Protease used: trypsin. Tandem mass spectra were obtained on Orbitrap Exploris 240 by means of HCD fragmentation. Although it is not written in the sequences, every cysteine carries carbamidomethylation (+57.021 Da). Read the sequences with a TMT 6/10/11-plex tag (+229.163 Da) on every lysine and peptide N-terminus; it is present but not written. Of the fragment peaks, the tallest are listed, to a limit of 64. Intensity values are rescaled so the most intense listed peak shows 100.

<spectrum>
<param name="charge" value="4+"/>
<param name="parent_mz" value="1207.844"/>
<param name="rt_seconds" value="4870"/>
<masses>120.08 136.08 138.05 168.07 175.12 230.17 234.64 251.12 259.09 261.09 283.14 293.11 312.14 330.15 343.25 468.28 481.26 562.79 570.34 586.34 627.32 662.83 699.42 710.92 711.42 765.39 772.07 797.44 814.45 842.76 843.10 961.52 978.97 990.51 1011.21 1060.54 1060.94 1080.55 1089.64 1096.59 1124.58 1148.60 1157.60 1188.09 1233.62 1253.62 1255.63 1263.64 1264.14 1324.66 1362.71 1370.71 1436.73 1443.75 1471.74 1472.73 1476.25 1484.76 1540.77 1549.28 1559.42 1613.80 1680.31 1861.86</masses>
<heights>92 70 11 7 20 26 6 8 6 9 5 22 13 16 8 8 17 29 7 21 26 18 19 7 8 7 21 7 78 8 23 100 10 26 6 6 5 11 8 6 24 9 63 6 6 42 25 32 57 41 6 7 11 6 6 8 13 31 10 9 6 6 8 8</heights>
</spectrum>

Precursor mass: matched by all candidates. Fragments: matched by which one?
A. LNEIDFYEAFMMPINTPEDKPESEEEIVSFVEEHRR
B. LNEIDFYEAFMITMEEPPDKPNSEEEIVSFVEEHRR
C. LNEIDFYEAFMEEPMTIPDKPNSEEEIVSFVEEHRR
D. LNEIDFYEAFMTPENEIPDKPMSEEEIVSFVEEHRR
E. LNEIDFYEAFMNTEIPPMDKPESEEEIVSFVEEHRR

Answer: C

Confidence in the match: 99%
Annotated peaks: {"immonium F": 120.08, "immonium Y": 136.08, "y(1)": 175.12, "cleaved tag": 230.17, "y(3)++": 234.64, "internal-EE": 259.09, "internal-ME": 261.09, "internal-YE": 293.11, "internal-PMT-H2O": 312.14, "internal-PMT": 330.15, "b(1)": 343.25, "y(3)": 468.28, "internal-PDK": 570.34, "b(3)": 586.34, "b(4)": 699.42, "y(12)++": 765.39, "y(17)+++": 772.07, "b(5)": 814.45, "y(19)+++": 842.76, "y(19)+++ iso1": 843.10, "b(6)": 961.52, "y(16)++": 978.97, "a(7)": 1096.59, "b(7)": 1124.58, "y(17)-H2O++": 1148.60, "y(17)++": 1157.60, "b(8)": 1253.62, "y(19)++": 1263.64, "y(19)++ iso1": 1264.14, "b(9)": 1324.66, "y(21)++": 1370.71, "b(10)": 1471.74, "y(23)++": 1484.76, "y(24)-NH3++": 1540.77, "y(24)++": 1549.28, "y(25)++": 1613.80}